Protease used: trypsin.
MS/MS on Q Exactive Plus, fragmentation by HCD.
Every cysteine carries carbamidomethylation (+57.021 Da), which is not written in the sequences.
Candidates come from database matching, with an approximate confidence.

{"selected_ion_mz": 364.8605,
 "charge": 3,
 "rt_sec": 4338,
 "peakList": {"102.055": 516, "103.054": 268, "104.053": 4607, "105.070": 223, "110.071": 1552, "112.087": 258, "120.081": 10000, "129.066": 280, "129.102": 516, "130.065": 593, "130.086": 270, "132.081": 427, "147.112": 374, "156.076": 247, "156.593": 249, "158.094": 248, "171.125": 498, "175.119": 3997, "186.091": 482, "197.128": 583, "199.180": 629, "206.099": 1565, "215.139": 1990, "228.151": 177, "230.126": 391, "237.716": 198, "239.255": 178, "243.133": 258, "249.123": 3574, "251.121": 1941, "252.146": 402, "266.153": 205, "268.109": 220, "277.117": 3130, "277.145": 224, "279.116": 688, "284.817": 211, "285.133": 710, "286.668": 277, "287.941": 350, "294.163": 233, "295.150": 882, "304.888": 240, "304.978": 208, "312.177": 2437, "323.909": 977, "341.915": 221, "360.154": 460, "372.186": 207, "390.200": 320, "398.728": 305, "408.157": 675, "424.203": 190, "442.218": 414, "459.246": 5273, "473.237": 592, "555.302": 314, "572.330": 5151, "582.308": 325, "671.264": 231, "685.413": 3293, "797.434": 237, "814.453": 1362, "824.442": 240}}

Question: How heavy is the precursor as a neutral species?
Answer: 1091.560 Da, the result of (m/z minus 1.00728) times 3.

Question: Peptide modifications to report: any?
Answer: No.

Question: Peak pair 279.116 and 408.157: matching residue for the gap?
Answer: Between the peaks lies a gap of 129.041, matching glutamate (E), for which the residue mass is 129.043.

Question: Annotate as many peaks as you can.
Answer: 102.06: imm(E); 104.05: imm(M); 110.07: imm(H); 112.09: imm(R-NH3); 120.08: imm(F); 156.59: y2++; 158.09: y1-NH3; 175.12: y1; 215.14: internal EI-CO; 230.13: y3++; 243.13: internal EI; 249.12: internal FE-CO; 251.12: a2; 277.12: internal FE; 279.12: b2; 285.13: internal FH; 286.67: y4++; 295.15: y2-NH3; 312.18: y2; 390.20: internal FEI; 398.73: y6-H2O++; 408.16: b3; 442.22: y3-NH3; 459.25: y3; 555.30: y4-NH3; 572.33: y4; 685.41: y5; 797.43: y6-NH3; 814.45: y6

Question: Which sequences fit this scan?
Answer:
* MFEILFHR: 99%